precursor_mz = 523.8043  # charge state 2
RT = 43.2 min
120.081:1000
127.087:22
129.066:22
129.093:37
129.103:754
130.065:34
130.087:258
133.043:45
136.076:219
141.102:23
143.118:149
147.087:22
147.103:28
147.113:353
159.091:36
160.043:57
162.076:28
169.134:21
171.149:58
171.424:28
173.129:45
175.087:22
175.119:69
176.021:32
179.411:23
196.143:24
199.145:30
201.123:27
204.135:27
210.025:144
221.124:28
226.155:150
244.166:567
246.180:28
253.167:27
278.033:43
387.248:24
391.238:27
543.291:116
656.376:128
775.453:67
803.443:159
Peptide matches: {"[Carbamidomethyl]-LRTDLFPK": "35%", "LRTD[Carbamidomethyl]LFPK": "20%"}
The fragments leave the site open.
What each peak is for the leading candidate: 120.081 F immonium, 129.103 y1-H2O, 130.087 y1-NH3, 143.118 a1, 147.113 y1, 226.155 y2-H2O, 244.166 y2, 391.238 y3, 543.291 b4, 656.376 b5, 775.453 a6, 803.443 b6

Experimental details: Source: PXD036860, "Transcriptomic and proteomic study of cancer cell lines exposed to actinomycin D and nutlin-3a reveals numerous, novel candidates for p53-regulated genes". Organism of origin: Homo sapiens. The sample: strain: A549; time: 48 h; medium: DMEM + 10% FBS 24 h, then serum-free DMEM 24 h. The digest was prepared with trypsin. Instrument: Q Exactive; fragmentation: HCD.